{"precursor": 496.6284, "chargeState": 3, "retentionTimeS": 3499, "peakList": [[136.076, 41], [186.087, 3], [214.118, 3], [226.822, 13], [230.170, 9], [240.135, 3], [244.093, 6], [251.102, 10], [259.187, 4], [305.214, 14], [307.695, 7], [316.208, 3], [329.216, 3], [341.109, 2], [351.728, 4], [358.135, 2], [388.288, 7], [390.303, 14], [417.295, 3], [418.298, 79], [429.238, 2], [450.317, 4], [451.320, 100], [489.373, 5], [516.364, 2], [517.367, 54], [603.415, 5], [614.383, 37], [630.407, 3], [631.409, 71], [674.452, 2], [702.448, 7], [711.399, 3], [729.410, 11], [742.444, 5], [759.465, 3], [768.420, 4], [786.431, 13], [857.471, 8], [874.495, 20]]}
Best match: [+304.2071]-LVNAGDYK[+304.2071]
ID confidence: 0.99
Molecular formula: C55[13C]14H112N12[15N]4O19
Calculated mass: 1486.8641 Da
Intensity explained: 88%
Bonds covered: 7 of 7
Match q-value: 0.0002
Matched peaks:
| m/z | ion |
|---|---|
| 451.320 | y1+ |
| 614.383 | y2+ |
| 307.695 | y2++ |
| 729.410 | y3+ |
| 786.431 | y4+ |
| 857.471 | y5+ |
| 429.238 | y5++ |
| 418.298 | b1+ |
| 517.367 | b2+ |
| 631.409 | b3+ |
| 702.448 | b4+ |
| 759.465 | b5+ |
| 874.495 | b6+ |
| 711.399 | y3-H2O+ |
| 768.420 | y4-H2O+ |
| 742.444 | b5-NH3+ |
| 390.303 | a1+ |
| 489.373 | a2+ |
| 603.415 | a3+ |
| 674.452 | a4+ |
| 186.087 | internal NA |
| 214.118 | internal VN |
| 244.093 | internal AGD |
| 358.135 | internal NAGD |
| 136.076 | immonium Y |
| 305.214 | tag ion |

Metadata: Protease used: trypsin. Acquisition was done on Orbitrap Fusion Lumos.